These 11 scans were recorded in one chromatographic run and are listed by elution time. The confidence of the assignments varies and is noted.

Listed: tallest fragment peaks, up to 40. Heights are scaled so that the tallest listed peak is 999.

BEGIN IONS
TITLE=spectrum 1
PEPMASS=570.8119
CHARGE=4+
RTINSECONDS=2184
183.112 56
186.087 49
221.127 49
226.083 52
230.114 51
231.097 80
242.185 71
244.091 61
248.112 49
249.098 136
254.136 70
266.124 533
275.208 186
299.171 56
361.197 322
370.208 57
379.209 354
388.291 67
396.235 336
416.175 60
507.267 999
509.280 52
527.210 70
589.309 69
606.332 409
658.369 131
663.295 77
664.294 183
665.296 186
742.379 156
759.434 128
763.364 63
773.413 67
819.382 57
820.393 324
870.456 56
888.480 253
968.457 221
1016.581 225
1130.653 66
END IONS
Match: HQLQVQTEN[+0.9840]ALKEQNELKK at M+1
How sure: medium
Runners-up: HQLQVQTENALKEQNELKK at M+2 - very low
Fragment annotation for the first candidate: y2 at 275.208; y3 at 388.291; y6 at 759.434; y7 at 888.480; y8 at 1016.581; y11++ at 658.369; y13++ at 773.413; b2 at 266.124; b3 at 379.209; b4 at 507.267; b4++ at 254.136; b5 at 606.332; y7-H2O at 870.456; b2-H2O at 248.112; b2-NH3 at 249.098; b3-H2O at 361.197; b5-NH3 at 589.309; int(NE-H2O) at 226.083; int(QT) at 230.114; int(TE) at 231.097; int(LK) at 242.185; int(NE) at 244.091; int(QLQ) at 370.208

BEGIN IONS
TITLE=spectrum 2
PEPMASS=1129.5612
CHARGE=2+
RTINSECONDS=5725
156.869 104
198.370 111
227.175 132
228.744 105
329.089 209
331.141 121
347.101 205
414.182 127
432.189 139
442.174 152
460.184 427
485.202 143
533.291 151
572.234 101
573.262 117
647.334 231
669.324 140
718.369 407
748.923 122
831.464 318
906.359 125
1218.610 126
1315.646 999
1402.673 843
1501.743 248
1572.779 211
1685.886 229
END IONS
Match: ENCLILAVSPANSDLANSDALK
How sure: high
Runners-up: nothing close
Calculated mass: 2257.1260 Da
Precursor mass error: -8.0 ppm
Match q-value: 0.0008
Stretches of unproven order: E1-C3, P10-L15, S18-K22
Fragment annotation: y5 at 533.291; y6 at 647.334; y7 at 718.369; y13 at 1315.646; y14 at 1402.673; y15 at 1501.743; y16 at 1572.779; b3 at 347.101; b4 at 460.184; b5 at 573.262; b3-H2O at 329.089; b4-H2O at 442.174; b6-NH3 at 669.324; a4 at 432.189; int(LI) at 227.175; int(NCL) at 331.141

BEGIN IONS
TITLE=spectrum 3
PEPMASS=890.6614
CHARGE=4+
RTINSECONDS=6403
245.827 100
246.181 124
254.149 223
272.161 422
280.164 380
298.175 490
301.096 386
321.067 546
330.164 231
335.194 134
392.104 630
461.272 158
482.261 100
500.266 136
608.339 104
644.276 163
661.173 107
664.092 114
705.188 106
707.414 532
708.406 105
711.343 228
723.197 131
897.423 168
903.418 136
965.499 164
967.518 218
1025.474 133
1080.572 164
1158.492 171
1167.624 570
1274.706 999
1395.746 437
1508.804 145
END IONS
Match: C[+57.0215]C[+57.0215]ATDDPPAC[+57.0215]YAHVFDEFKPLVEEPHNLVK at M+1
How sure: low
Runners-up: nothing close
Fragment annotation: y2 at 246.181; y6 at 707.414; y8 at 965.499; y11 at 1274.706; b2 at 321.067; b3 at 392.104; b6 at 723.197; b6-H2O at 705.188

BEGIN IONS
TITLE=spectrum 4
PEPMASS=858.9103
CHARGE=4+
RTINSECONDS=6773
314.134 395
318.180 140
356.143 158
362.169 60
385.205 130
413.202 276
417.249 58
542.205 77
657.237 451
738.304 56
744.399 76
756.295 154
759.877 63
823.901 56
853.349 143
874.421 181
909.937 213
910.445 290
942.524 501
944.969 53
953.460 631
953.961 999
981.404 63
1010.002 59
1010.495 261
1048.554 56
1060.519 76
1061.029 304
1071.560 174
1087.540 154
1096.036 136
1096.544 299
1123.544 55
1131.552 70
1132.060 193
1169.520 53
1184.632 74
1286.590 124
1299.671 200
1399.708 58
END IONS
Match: TDPVPEEGEDVAATISATETLSEEEQQELRR at M+3
How sure: fairly high
Runners-up: nothing close
Calculated mass: 3428.6067 Da
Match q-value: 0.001
Stretches of unproven order: T1-P3, P5-V11, E19-E23, E24-R31
Fragment annotation: y8 at 1087.540; y13++ at 823.901; y14++ at 874.421; y15++ at 909.937; y16++ at 953.460; y17++ at 1010.002; y18++ at 1060.519; y19++ at 1096.036; y20++ at 1131.552; b3 at 314.134; b4 at 413.202; y10-NH3 at 1286.590; a4 at 385.205; int(PEE) at 356.143; int(PEEGE) at 542.205; int(PEEGED) at 657.237; y15++ M+1 at 910.445; y16++ M+1 at 953.961; y18++ M+1 at 1061.029; y19++ M+1 at 1096.544; y20++ M+1 at 1132.060

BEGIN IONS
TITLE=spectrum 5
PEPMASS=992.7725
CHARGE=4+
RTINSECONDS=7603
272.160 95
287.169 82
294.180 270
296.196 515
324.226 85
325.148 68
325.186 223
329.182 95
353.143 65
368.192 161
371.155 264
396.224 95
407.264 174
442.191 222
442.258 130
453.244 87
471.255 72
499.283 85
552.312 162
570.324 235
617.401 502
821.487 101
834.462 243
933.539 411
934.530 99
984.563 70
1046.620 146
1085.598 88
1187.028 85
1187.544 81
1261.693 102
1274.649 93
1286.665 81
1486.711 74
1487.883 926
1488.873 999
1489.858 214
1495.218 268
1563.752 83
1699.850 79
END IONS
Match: AIAISAGVPVVPGTDAPITSLHEAHEFSNTYGFPIIFK at M+1
How sure: fairly high
Runners-up: nothing close
Calculated mass: 3966.0567 Da
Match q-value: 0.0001
Stretches of unproven order: A1-V11, P12-A16, P17-A24, H25-F27, S28-N29, G32-F33, P34-I35, F37-K38
Fragment annotation: y2 at 294.180; y3 at 407.264; y5 at 617.401; y7 at 821.487; y8 at 984.563; y9 at 1085.598; y11 at 1286.665; y14 at 1699.850; y22++ at 1274.649; y27++ at 1495.218; y27-NH3++ at 1486.711; int(AIS) at 272.160; int(VPV) at 296.196; int(PII) at 324.226; int(AGVP) at 325.186; int(ISAG) at 329.182; int(PGTD) at 371.155; int(PGTDA) at 442.191

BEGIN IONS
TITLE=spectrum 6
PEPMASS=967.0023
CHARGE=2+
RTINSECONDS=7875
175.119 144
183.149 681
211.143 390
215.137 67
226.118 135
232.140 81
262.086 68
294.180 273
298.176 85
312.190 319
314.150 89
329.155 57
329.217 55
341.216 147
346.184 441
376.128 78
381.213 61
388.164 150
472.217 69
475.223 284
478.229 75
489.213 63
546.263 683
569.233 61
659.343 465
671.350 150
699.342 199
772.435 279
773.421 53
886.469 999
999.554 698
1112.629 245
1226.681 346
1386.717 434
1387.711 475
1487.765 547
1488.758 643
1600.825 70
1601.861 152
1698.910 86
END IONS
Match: FSPLTC[+57.0215]NLINLLAENGR at M+1
How sure: fairly high
Runners-up: nothing close
Calculated mass: 1930.9935 Da
Stretches of unproven order: F1-P3
Fragment annotation: y1 at 175.119; y2 at 232.140; y3 at 346.184; y4 at 475.223; y5 at 546.263; y6 at 659.343; y7 at 772.435; y8 at 886.469; y9 at 999.554; y10 at 1112.629; y11 at 1226.681; y12 at 1386.717; y13 at 1487.765; y14 at 1600.825; y3-NH3 at 329.155; b3-H2O at 314.150; int(PL-CO) at 183.149; int(PL) at 211.143; int(LT) at 215.137; int(TC[+57.0215]) at 262.086; int(PLT-H2O) at 294.180; int(SPL) at 298.176; int(PLT) at 312.190; int(NLI) at 341.216; int(TC[+57.0215]N) at 376.128; int(C[+57.0215]NL) at 388.164; int(LTC[+57.0215]N) at 489.213; y12 M+1 at 1387.711; y13 M+1 at 1488.758

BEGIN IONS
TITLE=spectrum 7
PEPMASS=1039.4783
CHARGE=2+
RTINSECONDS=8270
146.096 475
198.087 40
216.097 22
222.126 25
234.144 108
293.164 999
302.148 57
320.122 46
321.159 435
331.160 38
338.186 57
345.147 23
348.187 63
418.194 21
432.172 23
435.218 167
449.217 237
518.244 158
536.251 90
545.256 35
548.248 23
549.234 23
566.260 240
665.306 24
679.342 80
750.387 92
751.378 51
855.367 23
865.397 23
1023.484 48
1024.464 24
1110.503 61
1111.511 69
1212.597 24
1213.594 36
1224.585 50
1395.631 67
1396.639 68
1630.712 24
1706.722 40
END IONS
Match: [+26.0157]-FFQSFGDLSSADAIMSNSK
How sure: fairly high
Runners-up: nothing close
Calculated mass: 2076.9463 Da
Precursor mass error: -2.0 ppm
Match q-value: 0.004
Stretches of unproven order: F1-F2, G6-D7, S10-A11, S18-K19
Fragment annotation: y2 at 234.144; y3 at 348.187; y4 at 435.218; y5 at 566.260; y6 at 679.342; y7 at 750.387; y8 at 865.397; y10 at 1023.484; y11 at 1110.503; y14 at 1395.631; b2 at 321.159; b3 at 449.217; b4 at 536.251; b7 at 855.367; y3-NH3 at 331.160; y4-NH3 at 418.194; y5-H2O at 548.248; y5-NH3 at 549.234; b4-H2O at 518.244; b5-H2O at 665.306; a1 at 146.096; a2 at 293.164; int(QS-H2O) at 198.087; int(QS) at 216.097; int(FGD) at 320.122; y11 M+1 at 1111.511; y14 M+1 at 1396.639

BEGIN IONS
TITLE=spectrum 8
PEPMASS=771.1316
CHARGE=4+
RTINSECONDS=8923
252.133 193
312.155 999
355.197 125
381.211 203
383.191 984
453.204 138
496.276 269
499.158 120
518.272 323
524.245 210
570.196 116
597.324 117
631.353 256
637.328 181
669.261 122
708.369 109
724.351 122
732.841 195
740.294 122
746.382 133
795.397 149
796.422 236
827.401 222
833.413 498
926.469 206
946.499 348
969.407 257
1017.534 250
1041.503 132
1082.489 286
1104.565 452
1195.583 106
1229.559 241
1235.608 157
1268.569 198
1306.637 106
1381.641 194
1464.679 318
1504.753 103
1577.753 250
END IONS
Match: [+26.0157]-VADALTQAVAHMDDLPTAMSALSDLHAYK
How sure: fairly high
Runners-up: nothing close
Calculated mass: 3080.4947 Da
Precursor mass error: +0.8 ppm
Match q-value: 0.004
Stretches of unproven order: V1-D3, Q7-A8, V9-D14, P16-T17, A27-K29
Fragment annotation: y3 at 381.211; y4 at 518.272; y5 at 631.353; y6 at 746.382; y7 at 833.413; y8 at 946.499; y9 at 1017.534; y10 at 1104.565; y11 at 1235.608; y12 at 1306.637; y14 at 1504.753; b3 at 312.155; b4 at 383.191; b5 at 496.276; b6 at 597.324; b8 at 796.422; b14 at 1464.679; b14++ at 732.841; b15 at 1577.753; a4 at 355.197; int(HMDD) at 499.158

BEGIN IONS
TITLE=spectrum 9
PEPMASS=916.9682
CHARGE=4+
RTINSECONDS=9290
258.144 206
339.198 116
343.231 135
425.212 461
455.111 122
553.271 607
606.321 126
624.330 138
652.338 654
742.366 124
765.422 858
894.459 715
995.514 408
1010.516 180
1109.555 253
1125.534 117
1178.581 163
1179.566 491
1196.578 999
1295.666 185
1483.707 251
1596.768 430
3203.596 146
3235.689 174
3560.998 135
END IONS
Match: LSGLTSTLPDTVLSHLFSQEELVSNTELVQSYR at M+1
How sure: medium
Runners-up: LSGLTSTLPDTVLSHLFSQ[+0.9840]EELVSNTELVQSYR - very low
Fragment annotation for the first candidate: y3 at 425.212; y4 at 553.271; y5 at 652.338; y6 at 765.422; y7 at 894.459; y8 at 995.514; y9 at 1109.555; y10 at 1196.578; y11 at 1295.666; b3 at 258.144; y10-H2O at 1178.581; y10-NH3 at 1179.566

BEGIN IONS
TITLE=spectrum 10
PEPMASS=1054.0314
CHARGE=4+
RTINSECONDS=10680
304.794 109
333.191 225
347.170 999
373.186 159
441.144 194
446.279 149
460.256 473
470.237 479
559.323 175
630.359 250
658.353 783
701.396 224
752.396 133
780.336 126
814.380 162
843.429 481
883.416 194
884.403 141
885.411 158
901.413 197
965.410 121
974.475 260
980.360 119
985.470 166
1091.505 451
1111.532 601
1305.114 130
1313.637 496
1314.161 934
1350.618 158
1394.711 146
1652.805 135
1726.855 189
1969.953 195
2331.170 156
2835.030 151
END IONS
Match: AFQLVAASGPTWDQLPPFQWSASPFSGLLHMGQPDLWK at M+2
How sure: fairly high
Runners-up: nothing close
Calculated mass: 4210.0775 Da
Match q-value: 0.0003
Stretches of unproven order: A1-Q3, S8-L15, P16-S26, G27-L29, G32-Q33, P34-D35, W37-K38
Fragment annotation: y2 at 333.191; y3 at 446.279; y5 at 658.353; y7 at 843.429; y8 at 974.475; y9 at 1111.532; y12 at 1394.711; y23++ at 1313.637; b3 at 347.170; b4 at 460.256; b5 at 559.323; b6 at 630.359; b7 at 701.396; int(PFQ) at 373.186; int(PPFQ) at 470.237

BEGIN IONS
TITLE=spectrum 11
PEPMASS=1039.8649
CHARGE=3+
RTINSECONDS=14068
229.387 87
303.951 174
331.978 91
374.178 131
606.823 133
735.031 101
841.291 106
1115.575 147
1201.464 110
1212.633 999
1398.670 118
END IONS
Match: VDIWSLGIMAIEM[+15.9949]IEGEPPYLNENPLR at M+2
How sure: very low
Runners-up: VDIWSLGIM[+15.9949]AIEMIEGEPPYLNENPLR at M+2 - very low
Fragment annotation for the first candidate: y9 at 1115.575; y10 at 1212.633; y10++ at 606.823

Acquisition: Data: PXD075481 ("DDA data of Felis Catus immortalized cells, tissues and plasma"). The sample material stems from Felis catus. Resource study building a PeptideAtlas of the domestic cat proteome from immortalized feline cell lines, several tissues and serum using DDA proteomics. Tissues come from a single healthy cat, acquired as technical replicate runs; the aim is identification coverage, not comparison between groups. Sample conditions: material: brain tissue; health: healthy. Digestion of the proteins employed trypsin. MS/MS on Q Exactive HF, fragmentation by HCD.